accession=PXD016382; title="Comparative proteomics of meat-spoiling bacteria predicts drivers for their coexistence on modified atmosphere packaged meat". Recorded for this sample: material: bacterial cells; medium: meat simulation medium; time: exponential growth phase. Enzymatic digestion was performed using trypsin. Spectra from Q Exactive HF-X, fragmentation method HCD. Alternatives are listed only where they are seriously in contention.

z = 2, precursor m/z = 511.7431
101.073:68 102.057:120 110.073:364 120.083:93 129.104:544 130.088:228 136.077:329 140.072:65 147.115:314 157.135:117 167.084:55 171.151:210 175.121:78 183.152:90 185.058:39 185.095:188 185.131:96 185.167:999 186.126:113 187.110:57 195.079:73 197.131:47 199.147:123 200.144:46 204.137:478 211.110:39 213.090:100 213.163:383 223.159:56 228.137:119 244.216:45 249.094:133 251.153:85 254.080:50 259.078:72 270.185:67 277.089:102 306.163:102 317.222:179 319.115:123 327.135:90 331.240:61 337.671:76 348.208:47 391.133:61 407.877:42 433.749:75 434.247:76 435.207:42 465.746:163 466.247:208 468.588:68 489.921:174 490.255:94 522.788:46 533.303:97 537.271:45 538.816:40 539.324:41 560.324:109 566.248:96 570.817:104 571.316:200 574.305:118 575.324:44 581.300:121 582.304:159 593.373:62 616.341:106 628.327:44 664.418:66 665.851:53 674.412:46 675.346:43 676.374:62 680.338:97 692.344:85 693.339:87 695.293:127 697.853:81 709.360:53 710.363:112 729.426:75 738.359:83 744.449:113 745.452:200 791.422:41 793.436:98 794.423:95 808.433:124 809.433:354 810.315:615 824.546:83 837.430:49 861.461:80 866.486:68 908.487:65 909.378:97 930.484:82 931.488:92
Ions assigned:
m/z 175.121: y1 +R
m/z 306.163: y2 +M
m/z 435.207: y3 +E
m/z 566.248: y4 +M
m/z 695.293: y5 +E
m/z 810.315: y6 +D
m/z 909.378: y7 +V
m/z 213.163: b2 +LV
m/z 185.167: a2
m/z 102.057: E immonium
Putative peptide: LVDEMEMR, almost certain
Elemental formula: C41H71N11O15S2; Calculated mass: 1021.4573 Da; Mass error: +14.1 ppm; Bonds covered: 7 of 7; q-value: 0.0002; Observed mass: 1021.472 Da; Residues whose order the peaks leave open: none